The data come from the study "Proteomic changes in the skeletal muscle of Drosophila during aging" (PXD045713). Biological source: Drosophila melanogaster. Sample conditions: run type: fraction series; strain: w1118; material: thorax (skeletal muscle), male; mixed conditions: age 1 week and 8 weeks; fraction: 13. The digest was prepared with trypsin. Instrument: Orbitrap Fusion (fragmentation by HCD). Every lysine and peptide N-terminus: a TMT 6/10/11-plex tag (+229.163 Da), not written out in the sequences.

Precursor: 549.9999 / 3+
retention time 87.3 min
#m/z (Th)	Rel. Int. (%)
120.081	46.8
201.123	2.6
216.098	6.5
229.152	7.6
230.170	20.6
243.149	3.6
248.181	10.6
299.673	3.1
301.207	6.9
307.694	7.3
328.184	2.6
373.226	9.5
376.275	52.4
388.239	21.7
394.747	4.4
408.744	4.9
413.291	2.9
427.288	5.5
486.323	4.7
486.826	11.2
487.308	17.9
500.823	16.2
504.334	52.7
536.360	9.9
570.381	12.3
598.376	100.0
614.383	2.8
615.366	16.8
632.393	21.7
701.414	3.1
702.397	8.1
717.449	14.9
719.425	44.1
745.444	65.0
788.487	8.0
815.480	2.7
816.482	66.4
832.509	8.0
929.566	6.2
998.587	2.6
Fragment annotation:
  376.275 y1 +K
  504.334 y2 +Q
  632.393 y3 +Q
  719.425 y4 +S
  832.509 y5 +L
  301.207 b1 +A
  388.239 b2 +S
  598.376 b4 +PL
  745.444 b5 +F
  816.482 b6 +A
  929.566 b7 +L
  486.323 y2-H2O
  487.308 y2-NH3
  614.383 y3-H2O
  615.366 y3-NH3
  701.414 y4-H2O
  702.397 y4-NH3
  815.480 y5-NH3
  998.587 b8-H2O
  570.381 a4
  717.449 a5
  788.487 a6
  201.123 internal-LS
  216.098 internal-SQ
  120.081 imm(F)
  230.170 whole tag
Putative peptide: ASPLFALSQQK [0.99]
Modified residues: only the fixed ones; Elemental formula: C70[13C]8H128N16[15N]2O20; Intensity explained: 86%; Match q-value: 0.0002; Protein's organism: Drosophila melanogaster; Measured neutral mass: 1646.978 Da